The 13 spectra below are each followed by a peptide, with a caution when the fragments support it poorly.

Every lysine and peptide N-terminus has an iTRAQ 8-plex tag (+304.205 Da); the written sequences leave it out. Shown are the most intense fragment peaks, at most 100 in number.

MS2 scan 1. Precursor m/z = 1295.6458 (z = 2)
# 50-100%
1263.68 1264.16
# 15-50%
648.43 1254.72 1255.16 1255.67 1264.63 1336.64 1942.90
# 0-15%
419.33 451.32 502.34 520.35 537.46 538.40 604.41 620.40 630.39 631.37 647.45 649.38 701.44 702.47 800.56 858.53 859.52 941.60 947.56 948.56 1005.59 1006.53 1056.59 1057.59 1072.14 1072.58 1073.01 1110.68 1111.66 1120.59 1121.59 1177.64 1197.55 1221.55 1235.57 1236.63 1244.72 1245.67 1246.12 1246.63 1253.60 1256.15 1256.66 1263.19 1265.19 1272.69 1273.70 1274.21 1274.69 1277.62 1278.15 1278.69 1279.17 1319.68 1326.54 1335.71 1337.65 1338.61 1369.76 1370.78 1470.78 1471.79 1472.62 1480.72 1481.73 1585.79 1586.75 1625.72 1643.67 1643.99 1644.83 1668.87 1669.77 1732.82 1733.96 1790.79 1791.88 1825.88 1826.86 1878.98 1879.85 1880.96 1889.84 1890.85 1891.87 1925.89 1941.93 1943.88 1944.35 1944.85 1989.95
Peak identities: 451.32 y1+, 538.40 y2+, 701.44 y3+, 800.56 y4+, 947.56 y5+, 1110.68 y6+, 1254.72 y8+, 1369.76 y9+, 1470.78 y10+, 1585.79 y11+, 1732.82 y12+, 1942.90 y14+, 419.33 b1+, 648.43 b3+, 858.53 b5+, 1005.59 b6+, 1120.59 b7+, 1221.55 b8+, 1336.64 b9+, 1480.72 b11+, 1790.79 b13+, 1889.84 b14+, 630.39 b3-H2O+, 1319.68 b9-NH3+, 649.38 b3+ isotope, 702.47 y3+ isotope, 859.52 b5+ isotope, 948.56 y5+ isotope, 1006.53 b6+ isotope, 1111.66 y6+ isotope, 1121.59 b7+ isotope, 1337.65 b9+ isotope, 1370.78 y9+ isotope, 1471.79 y10+ isotope, 1481.73 b11+ isotope, 1586.75 y11+ isotope, 1733.96 y12+ isotope, 1791.88 b13+ isotope, 1890.85 b14+ isotope, 1943.88 y14+ isotope
Best candidate: NTQPIM[Oxidation]N[Deamidated]TN[Deamidated]GSYFVYSK
Estimated confidence: almost certain, 99%
Molecular formula: C101[13C]14H176N26[15N]2O37S
Precursor mass error: -4.3 ppm
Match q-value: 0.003
Neutral mass: 2589.277 Da

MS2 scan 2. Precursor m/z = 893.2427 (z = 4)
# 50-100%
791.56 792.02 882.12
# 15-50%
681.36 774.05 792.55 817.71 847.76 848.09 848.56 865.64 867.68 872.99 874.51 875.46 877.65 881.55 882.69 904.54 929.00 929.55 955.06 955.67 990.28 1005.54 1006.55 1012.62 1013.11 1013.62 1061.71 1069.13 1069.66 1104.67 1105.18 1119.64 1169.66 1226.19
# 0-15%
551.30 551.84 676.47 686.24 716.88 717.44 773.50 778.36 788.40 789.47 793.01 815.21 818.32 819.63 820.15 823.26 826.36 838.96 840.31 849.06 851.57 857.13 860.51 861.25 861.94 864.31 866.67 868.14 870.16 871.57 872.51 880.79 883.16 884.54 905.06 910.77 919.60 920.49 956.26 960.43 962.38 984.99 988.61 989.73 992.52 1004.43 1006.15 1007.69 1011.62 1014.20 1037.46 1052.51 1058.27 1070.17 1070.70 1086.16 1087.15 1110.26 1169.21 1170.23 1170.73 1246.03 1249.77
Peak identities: 791.56 y11++, 955.06 y14++, 1012.62 y15++, 1069.13 y16++, 1104.67 y17++, 1169.66 y18++, 676.47 b4+, 919.60 b7+, 1006.55 b8+, 1119.64 b9+, 881.55 b15++, 1007.69 b8+ isotope
Best candidate: EGNASGVSLLEALDTILPPTRPTDKPLR picked at isotope +1
Estimated confidence: about even, 55%
Neutral mass: 3568.942 Da (M+1 peak)

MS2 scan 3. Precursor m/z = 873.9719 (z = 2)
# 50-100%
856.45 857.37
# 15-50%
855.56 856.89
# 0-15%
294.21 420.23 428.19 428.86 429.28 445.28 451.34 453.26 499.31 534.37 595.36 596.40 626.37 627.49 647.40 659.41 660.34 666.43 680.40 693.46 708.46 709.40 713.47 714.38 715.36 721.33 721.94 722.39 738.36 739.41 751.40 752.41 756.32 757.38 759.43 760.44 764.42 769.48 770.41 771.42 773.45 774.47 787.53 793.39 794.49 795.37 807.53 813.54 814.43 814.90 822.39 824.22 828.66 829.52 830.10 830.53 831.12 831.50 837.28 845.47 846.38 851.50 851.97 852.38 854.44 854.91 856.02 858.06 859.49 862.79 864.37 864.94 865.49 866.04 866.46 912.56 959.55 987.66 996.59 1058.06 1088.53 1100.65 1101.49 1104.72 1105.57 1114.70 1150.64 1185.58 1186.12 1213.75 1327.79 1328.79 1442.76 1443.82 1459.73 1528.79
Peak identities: 1100.65 y9+, 1327.79 y11+, 420.23 b1+, 770.41 y6-H2O+, 1442.76 b10-NH3+, 864.94 prec-H2O++, 1101.49 y9+ isotope, 1328.79 y11+ isotope, 1443.82 b10-NH3+ isotope
Best candidate: N[Deamidated]NLLQAELEELR
Estimated confidence: more likely than not, 70%
Could also be: NN[Deamidated]LLQAELEELR, less likely, 5%
The site of the modification is ambiguous.
Neutral mass: 1745.929 Da

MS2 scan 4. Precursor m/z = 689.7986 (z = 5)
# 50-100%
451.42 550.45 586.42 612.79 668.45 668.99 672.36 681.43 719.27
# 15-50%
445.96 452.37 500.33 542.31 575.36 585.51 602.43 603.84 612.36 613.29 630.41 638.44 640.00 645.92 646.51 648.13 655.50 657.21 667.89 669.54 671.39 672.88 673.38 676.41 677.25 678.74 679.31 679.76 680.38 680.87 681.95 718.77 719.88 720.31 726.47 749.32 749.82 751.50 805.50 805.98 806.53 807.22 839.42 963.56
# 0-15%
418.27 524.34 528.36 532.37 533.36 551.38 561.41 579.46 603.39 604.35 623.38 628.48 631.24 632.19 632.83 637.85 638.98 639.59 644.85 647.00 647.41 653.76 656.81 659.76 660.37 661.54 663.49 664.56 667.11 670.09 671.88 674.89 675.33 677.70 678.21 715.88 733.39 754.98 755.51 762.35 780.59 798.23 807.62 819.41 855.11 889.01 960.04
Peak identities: 451.42 y1+, 550.45 y2+, 780.59 y4+, 805.50 y12++, 855.11 y13++, 668.45 b7++, 452.37 y1+ isotope, 551.38 y2+ isotope
Best candidate: VETGVLKPGM[Oxidation]VVTFAPVNVTTEVK picked at isotope +1
Estimated confidence: more likely than not, 65%
Could also be: VETGVLKPGM[Oxidation]VVTFAPVN[Deamidated]VTTEVK, less likely, 10%
Deamidation and a 13C precursor both add about 1 Da.
Neutral mass: 3443.957 Da (M+1 peak)

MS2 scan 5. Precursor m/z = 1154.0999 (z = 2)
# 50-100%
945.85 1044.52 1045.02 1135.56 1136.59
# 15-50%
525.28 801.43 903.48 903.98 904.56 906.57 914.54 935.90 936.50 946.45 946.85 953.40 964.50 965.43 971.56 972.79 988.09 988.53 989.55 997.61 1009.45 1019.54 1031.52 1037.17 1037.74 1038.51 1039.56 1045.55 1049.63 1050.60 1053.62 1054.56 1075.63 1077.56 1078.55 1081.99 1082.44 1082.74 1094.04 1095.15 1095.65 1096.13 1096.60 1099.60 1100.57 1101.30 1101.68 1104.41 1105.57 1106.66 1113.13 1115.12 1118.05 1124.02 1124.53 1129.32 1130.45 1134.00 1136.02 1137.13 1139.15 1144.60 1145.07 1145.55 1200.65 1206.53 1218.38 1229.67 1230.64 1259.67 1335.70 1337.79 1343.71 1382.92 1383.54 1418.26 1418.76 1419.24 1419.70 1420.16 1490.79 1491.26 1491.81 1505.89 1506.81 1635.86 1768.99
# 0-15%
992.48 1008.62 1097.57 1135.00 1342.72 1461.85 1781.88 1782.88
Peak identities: 971.56 y5+, 1100.57 y6+, 1229.67 y7+, 1342.72 y8+, 1505.89 y9+, 1781.88 y11+, 525.28 b2+, 801.43 b4+, 964.50 b5+, 1077.56 b6+, 1206.53 b7+, 1335.70 b8+, 946.45 b5-H2O+, 936.50 a5+, 1144.60 prec-H2O++, 1145.55 prec-NH3++, 965.43 b5+ isotope, 1078.55 b6+ isotope, 1230.64 y7+ isotope, 1506.81 y9+ isotope, 1782.88 y11+ isotope
Best candidate: GYFEYIEENKYSR picked at isotope +1
Estimated confidence: highly likely, 85%
Molecular formula: C92[13C]14H156N24[15N]2O31
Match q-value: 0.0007
Neutral mass: 2306.185 Da (M+1 peak)

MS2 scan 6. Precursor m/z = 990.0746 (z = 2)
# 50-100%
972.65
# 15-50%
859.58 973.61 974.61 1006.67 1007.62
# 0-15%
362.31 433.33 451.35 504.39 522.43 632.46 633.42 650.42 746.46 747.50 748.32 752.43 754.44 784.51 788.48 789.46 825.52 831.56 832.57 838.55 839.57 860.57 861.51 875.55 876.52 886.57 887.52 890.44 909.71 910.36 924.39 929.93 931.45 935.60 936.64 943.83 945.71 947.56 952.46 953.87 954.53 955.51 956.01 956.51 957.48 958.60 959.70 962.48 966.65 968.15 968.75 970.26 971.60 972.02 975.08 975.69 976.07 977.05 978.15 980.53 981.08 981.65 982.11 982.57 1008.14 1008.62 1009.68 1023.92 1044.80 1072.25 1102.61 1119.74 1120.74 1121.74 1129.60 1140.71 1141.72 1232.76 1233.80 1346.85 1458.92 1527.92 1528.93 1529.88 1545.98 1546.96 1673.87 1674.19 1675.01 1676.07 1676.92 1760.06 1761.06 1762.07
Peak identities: 451.35 y1+, 522.43 y2+, 650.42 y4+, 838.55 y6+, 1006.67 y8+, 1119.74 y9+, 1232.76 y10+, 1346.85 y11+, 1545.98 y13+, 362.31 b1+, 746.46 b5+, 859.58 b6+, 972.65 b7+, 1140.71 b9+, 1102.61 y9-NH3+, 1528.93 y13-NH3+, 839.57 y6+ isotope, 973.61 b7+ isotope, 1007.62 y8+ isotope, 1233.80 y10+ isotope, 1529.88 y13-NH3+ isotope
Best candidate: GAAQNIIPASTGAAK picked at isotope +1
Estimated confidence: about even, 60%
Could also be: GAAQ[Deamidated]NIIPASTGAAK, less likely, 20%; GAAQN[Deamidated]IIPASTGAAK, less likely, 5%
Neutral mass: 1978.135 Da (M+1 peak)

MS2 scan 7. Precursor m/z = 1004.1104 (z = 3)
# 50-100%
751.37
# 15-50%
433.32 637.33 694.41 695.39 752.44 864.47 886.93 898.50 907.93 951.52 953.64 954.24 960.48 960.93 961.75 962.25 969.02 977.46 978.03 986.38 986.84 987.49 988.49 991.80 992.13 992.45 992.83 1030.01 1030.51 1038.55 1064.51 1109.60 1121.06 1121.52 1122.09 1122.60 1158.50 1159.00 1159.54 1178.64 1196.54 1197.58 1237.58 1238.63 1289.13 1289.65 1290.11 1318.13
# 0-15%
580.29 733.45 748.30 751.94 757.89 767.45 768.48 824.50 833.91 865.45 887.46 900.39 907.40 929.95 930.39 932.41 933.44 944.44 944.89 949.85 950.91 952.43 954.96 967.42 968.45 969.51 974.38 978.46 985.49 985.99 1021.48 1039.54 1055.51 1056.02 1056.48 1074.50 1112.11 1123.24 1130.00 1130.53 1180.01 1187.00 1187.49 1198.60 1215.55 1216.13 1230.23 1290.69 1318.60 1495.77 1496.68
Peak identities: 433.32 y5+, 580.29 y6+, 637.33 y7+, 694.41 y8+, 751.37 y9+, 864.47 y10+, 951.52 y11+, 1038.55 y12+, 1109.60 y13+, 1196.54 y14+, 757.89 y18++, 886.93 y22++, 767.45 b6+, 824.50 b7+, 987.49 b8+, 1074.50 b9+, 1237.58 b10+, 1495.77 b14+, 833.91 b17++, 907.40 b18++, 950.91 b19++, 1030.01 b21++, 1130.00 b23++, 1158.50 b24++, 1215.55 b26++, 1289.13 b27++, 1230.23 y28-H2O++, 977.46 b20-H2O++, 1121.06 b23-H2O++, 695.39 y8+ isotope, 865.45 y10+ isotope, 952.43 y11+ isotope, 988.49 b8+ isotope, 1039.54 y12+ isotope, 1238.63 b10+ isotope, 1496.68 b14+ isotope
Best candidate: GGGGSFGYSYGGGSGGGFSASSLGGGFGGGSR picked at isotope +1
Estimated confidence: about even, 40%
Neutral mass: 3009.309 Da (M+1 peak)

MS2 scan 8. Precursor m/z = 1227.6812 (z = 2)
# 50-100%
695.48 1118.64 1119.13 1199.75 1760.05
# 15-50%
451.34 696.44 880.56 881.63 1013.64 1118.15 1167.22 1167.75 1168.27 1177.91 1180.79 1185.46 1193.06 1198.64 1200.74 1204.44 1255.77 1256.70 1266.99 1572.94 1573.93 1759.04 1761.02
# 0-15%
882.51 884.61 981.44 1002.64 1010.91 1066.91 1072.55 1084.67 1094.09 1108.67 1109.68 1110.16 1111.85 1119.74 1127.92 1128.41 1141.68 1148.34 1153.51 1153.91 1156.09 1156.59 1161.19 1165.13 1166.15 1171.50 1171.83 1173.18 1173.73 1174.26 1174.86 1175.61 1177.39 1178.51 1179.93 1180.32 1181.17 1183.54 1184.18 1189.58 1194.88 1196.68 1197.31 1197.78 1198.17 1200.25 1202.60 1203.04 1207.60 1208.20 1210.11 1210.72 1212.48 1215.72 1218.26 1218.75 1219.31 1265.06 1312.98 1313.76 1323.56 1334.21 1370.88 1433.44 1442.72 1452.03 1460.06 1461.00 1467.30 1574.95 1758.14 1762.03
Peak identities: 451.34 y1+, 695.48 y3+, 881.63 y4+, 1141.68 y6+, 1255.77 y7+, 1370.88 y8+, 884.61 b2+, 1013.64 b3+, 1084.67 b4+, 1199.75 b5+, 1313.76 b6+, 1760.05 b9+, 1442.72 b7-H2O+, 1171.83 a5+, 1218.75 prec-H2O++, 696.44 y3+ isotope, 882.51 y4+ isotope, 1256.70 y7+ isotope, 1761.02 b9+ isotope
Best candidate: FKEAN[Deamidated]NFLWPFK
Estimated confidence: more likely than not, 75%
Could also be: FKEANN[Deamidated]FLWPFK, less likely, 25%
The site of the modification is ambiguous.
Neutral mass: 2453.348 Da

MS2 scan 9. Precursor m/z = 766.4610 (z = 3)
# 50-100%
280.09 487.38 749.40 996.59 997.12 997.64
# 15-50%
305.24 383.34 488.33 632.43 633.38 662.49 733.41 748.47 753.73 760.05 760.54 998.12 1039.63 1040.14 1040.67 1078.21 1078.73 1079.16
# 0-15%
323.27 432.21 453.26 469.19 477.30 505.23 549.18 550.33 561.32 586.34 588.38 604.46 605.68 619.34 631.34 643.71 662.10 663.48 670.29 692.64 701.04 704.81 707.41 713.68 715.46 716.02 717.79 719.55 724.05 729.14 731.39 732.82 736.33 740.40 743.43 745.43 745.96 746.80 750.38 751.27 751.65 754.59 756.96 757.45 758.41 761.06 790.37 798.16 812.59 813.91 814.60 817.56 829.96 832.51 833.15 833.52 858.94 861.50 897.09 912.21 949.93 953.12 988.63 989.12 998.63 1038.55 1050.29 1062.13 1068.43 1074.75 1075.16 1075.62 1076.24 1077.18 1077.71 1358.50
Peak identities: 432.21 y4+, 632.43 y6+, 745.43 y7+, 704.81 y11++, 790.37 y13++, 897.09 y15++, 505.23 b2+, 604.46 b3+, 719.55 b4+, 1062.13 b16++, 487.38 b2-H2O+, 586.34 b3-H2O+, 477.30 a2+, 861.50 a6+, 733.41 y12++ or b9++, 832.51 y8+ or b5+, 760.54 prec-H2O+++, 488.33 b2-H2O+ isotope
Best candidate: SLVN[Deamidated]LGGSKSISISVAR
Estimated confidence: more likely than not, 70%
Could also be: SLVNLGGSKSISISVAR picked at isotope +1, less likely, 15%
Deamidation and a 13C precursor both add about 1 Da.
Neutral mass: 2296.361 Da

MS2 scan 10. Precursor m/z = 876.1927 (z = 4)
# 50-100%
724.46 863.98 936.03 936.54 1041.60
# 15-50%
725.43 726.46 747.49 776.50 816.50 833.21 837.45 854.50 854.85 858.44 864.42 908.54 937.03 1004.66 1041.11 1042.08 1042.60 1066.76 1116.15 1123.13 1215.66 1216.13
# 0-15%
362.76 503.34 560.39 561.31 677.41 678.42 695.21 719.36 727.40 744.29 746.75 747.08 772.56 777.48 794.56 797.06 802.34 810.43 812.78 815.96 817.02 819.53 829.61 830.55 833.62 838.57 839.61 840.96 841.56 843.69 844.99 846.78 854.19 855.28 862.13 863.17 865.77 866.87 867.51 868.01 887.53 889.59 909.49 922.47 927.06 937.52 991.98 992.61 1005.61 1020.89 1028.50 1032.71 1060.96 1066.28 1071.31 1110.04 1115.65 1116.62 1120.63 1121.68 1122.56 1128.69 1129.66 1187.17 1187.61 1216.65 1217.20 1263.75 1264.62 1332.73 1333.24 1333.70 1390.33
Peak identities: 724.46 y6+, 362.76 y6++, 837.45 y7+, 908.54 y8+, 1128.69 y10+, 815.96 y14++, 991.98 y17++, 677.41 b4+, 776.50 b5+, 889.59 b6+, 1004.66 b7+, 1263.75 b10+, 829.61 b14++, 936.54 b16++, 1041.60 b18++, 1123.13 b19++, 1187.61 b20++, 1216.13 b21++, 1333.24 b23++, 819.53 y7-H2O+, 725.43 y6+ isotope, 777.48 b5+ isotope, 838.57 y7+ isotope, 909.49 y8+ isotope, 1005.61 b7+ isotope, 1129.66 y10+ isotope, 1264.62 b10+ isotope
Best candidate: TTGIVLDSGDGVTHN[Deamidated]VPIYEGYALPHAIMR
Estimated confidence: about even, 50%
Could also be: TTGIVLDSGDGVTHNVPIYEGYALPHAIMR picked at isotope +1, less likely, 35%
Deamidation and a 13C precursor both add about 1 Da.
Neutral mass: 3500.742 Da

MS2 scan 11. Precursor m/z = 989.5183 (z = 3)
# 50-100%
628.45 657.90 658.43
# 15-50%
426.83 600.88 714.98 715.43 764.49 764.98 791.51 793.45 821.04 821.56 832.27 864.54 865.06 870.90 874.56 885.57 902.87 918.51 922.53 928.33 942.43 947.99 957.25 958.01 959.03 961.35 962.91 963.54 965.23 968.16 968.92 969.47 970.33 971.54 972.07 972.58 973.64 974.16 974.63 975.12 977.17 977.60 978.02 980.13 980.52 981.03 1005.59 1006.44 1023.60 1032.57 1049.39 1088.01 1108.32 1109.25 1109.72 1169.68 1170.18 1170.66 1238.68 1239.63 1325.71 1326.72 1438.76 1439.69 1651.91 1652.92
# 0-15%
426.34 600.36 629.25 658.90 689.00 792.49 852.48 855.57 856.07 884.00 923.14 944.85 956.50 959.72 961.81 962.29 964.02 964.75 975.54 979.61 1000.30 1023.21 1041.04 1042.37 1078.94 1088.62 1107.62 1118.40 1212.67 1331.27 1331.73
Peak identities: 628.45 y6+, 791.51 y7+, 922.53 y8+, 1023.60 y9+, 1238.68 y12+, 1325.71 y13+, 1438.76 y14+, 1651.91 y16+, 426.83 b2++, 657.90 b6++, 714.98 b7++, 764.49 b8++, 821.04 b9++, 864.54 b10++, 972.07 b13++, 1169.68 b16++, 1005.59 y9-H2O+, 1107.62 y10-NH3+, 629.25 y6+ isotope, 792.49 y7+ isotope, 1239.63 y12+ isotope, 1326.72 y13+ isotope, 1439.69 y14+ isotope, 1652.92 y16+ isotope
Best candidate: KDLYAN[Deamidated]NVLSGGTTMYPGIADR picked at isotope +1
Estimated confidence: more likely than not, 80%
Could also be: KDLYAN[Deamidated]N[Deamidated]VLSGGTTMYPGIADR, less likely, 5%
Deamidation and a 13C precursor both add about 1 Da.
Neutral mass: 2965.533 Da (M+1 peak)

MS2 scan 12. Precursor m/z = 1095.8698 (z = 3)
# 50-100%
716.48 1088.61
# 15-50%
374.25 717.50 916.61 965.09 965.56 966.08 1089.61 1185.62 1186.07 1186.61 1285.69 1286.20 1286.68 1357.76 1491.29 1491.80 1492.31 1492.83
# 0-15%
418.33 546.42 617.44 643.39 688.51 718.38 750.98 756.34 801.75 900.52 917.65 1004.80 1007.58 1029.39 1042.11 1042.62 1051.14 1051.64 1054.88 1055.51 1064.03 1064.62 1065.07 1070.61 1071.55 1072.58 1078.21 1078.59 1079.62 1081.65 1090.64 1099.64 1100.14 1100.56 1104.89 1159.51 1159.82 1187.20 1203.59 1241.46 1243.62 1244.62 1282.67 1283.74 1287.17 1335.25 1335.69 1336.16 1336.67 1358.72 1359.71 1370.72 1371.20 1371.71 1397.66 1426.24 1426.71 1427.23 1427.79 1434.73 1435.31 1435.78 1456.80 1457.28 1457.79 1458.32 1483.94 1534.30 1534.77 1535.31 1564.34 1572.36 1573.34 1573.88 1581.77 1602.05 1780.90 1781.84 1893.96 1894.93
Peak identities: 374.25 y4+, 716.48 y8+, 1088.61 y12+, 1203.59 y13+, 1357.76 y15+, 1064.03 y23++, 1185.62 y25++, 1335.25 y28++, 1434.73 y30++, 418.33 b1+, 617.44 b3+, 688.51 b4+, 916.61 b6+, 1159.82 b8+, 750.98 b12++, 900.52 b15++, 965.09 b16++, 1042.11 b18++, 1099.64 b19++, 1285.69 b23++, 1456.80 b27++, 1070.61 y12-H2O+, 546.42 b2+ or y6+, 1370.72 y29++ or b25++, 717.50 y8+ isotope, 917.65 b6+ isotope, 1089.61 y12+ isotope, 1358.72 y15+ isotope
Best candidate: LQAALDNEAGGRPAMEPGN[Deamidated]GSLDLGGDAAGR
Estimated confidence: almost certain, 98%
Molecular formula: C128[13C]7H221N42[15N]O50S
Precursor mass error: -3.7 ppm
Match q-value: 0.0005
Neutral mass: 3284.588 Da

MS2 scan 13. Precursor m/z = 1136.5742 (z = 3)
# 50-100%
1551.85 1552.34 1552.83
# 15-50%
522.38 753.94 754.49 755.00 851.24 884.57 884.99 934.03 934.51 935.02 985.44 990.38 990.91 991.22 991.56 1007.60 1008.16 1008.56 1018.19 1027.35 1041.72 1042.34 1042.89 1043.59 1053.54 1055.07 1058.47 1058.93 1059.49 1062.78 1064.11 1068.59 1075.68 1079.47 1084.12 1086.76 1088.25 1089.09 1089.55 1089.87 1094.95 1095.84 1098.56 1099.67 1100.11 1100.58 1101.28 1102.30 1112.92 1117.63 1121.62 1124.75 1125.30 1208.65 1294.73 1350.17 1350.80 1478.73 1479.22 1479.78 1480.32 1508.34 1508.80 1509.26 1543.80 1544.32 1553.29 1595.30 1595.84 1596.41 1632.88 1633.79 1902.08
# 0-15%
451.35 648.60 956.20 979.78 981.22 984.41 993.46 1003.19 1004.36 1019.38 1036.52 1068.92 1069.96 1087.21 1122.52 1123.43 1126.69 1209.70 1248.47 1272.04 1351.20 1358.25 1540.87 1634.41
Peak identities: 451.35 y1+, 522.38 y2+, 993.46 y6+, 1121.62 y8+, 1208.65 y9+, 1540.87 y12+, 1902.08 y15+, 1358.25 y22++, 1508.80 y25++, 1294.73 b9+, 753.94 b11++, 934.51 b14++, 1008.16 b15++, 1036.52 b16++, 1350.80 b23++, 1479.22 b25++, 884.99 b13++ or y14-H2O++, 1122.52 y8+ isotope, 1209.70 y9+ isotope
Best candidate: SGPFGQIFRPDN[Deamidated]FVFGQSGAGNNWAK
Estimated confidence: more likely than not, 80%
Could also be: SGPFGQIFRPDNFVFGQSGAGNNWAK picked at isotope +1, less likely, 5%
Deamidation and a 13C precursor both add about 1 Da.
Neutral mass: 3406.701 Da

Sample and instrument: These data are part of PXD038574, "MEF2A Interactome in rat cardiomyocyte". The sample is from Rattus norvegicus. Sample conditions: strain: Sprague Dawley; material: primary neonatal cardiomyocytes; treatment: anti-Flag immunoprecipitation; medium: DMEM/F12 with 10% fetal bovine serum; mixed conditions: 3 Flag-MEF2A transfected and 3 non-transfected control IPs. Digestion enzyme: trypsin. The spectra come from Orbitrap Fusion, and fragmentation was by CID. Expect fragment mass errors of up to 0.5 m/z.